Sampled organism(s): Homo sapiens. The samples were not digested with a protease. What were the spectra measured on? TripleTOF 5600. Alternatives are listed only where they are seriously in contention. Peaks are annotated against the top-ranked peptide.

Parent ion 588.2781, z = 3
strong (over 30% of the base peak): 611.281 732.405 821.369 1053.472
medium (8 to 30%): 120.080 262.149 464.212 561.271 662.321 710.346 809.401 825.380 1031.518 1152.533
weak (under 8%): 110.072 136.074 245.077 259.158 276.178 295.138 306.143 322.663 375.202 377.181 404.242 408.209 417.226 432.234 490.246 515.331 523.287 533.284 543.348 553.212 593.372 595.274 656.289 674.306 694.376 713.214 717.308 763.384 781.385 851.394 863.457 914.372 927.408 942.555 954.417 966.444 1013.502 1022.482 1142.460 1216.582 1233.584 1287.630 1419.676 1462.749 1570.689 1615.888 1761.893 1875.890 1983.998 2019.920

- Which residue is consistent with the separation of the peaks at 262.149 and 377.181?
  Taking the difference yields 115.032, in agreement with aspartate (D), residue mass 115.027.

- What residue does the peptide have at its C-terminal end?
  S (serine).

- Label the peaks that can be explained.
  y2 262.149
y3 377.181
y4 464.212
y5 611.281
y5^2 306.143
y6 710.346
y7 825.380
y8 954.417
b3 432.234
b4 561.271
b5 662.321
b6 809.401
b8 1053.472
b9 1152.533
b5-H2O^2 322.663
a2 276.178
a3 404.242
a4 533.284
internal-ED 245.077
immonium F 120.080

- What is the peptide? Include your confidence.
  RFQETFEDVFSDRS, secure

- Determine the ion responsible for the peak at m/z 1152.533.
  m/z: 1152.533 | Ion: b9 | Description: the first 9 residues (RFQETFEDV), charge 1+

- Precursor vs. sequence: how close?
  m/z calculated: 588.2726. Resulting error: +9.4 ppm.

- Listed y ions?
  y2, y3, y4, y5, y6, y7 and y8.